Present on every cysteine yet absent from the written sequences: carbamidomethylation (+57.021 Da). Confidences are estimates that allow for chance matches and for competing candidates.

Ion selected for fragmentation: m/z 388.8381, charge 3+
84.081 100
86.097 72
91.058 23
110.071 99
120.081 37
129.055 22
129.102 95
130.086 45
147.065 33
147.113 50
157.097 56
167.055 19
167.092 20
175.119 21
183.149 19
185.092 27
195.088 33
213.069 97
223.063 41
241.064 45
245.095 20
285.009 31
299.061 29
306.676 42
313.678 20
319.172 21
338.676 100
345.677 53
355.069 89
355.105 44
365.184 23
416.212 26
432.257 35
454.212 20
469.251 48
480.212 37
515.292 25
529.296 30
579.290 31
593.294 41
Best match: CPN(-17.03)FGHGAGHK
Assignment confidence: uncertain, 40%
Neutral mass: 1163.492 Da
Matched peaks:
mz,ion
84.081,Imm-K-NH3
110.071,Imm-H
120.081,Imm-F
129.102,y1-H2O
130.086,y1-NH3
147.113,y1
355.105,b3
454.212,y9^2+
469.251,y5

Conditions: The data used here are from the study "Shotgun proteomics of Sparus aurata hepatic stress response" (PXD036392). Sampled organism(s): Sparus aurata. Experimental condition: material: liver; trial: net handling; time: 45 days. The protease here was trypsin. Instrument | Q Exactive.